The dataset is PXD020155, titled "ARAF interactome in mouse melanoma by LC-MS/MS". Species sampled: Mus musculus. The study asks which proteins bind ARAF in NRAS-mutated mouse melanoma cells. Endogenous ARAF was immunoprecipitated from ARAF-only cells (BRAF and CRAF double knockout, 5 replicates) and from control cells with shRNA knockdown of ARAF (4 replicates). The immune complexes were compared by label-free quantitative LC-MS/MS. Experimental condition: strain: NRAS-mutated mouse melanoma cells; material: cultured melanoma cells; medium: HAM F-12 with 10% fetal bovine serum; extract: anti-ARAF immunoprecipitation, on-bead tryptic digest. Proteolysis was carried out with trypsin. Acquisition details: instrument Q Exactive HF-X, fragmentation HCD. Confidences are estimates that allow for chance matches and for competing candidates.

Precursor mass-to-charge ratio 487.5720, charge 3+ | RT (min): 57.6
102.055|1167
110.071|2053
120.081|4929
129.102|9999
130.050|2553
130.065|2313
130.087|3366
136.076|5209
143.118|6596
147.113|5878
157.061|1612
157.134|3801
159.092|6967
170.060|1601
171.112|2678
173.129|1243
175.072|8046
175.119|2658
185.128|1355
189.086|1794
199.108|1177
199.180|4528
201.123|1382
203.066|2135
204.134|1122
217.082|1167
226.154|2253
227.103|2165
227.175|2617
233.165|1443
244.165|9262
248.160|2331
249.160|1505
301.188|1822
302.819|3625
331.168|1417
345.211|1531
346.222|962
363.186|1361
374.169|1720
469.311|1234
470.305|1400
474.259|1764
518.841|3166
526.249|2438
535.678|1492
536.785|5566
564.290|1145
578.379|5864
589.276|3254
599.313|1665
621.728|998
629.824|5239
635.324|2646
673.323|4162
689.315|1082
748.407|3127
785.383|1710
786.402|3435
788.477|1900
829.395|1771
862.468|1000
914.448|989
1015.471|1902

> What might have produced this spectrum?
  DSWDRLVDETPK (near certain)

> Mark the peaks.
- y1+, 147.113
- y2+, 244.165
- y3+, 345.211
- y4+, 474.259
- y5+, 589.276
- y9++, 536.785
- y10++, 629.824
- b2+, 203.066
- y1-H2O+, 129.102
- y1-NH3+, 130.087
- y2-H2O+, 226.154
- a2+, 175.072
- imm. E, 102.055
- imm. W, 159.092

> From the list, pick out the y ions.
y1, y2, y3, y4, y5, y9 and y10.

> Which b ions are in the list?
b2.

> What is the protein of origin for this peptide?
General transcription factor II-I repeat domain-containing protein 1 (Gtf2ird1, Q9JI57), residues 658 to 669.

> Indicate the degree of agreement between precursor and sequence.
The theoretical value, m/z 487.5721, yields a relative error of -0.1 ppm.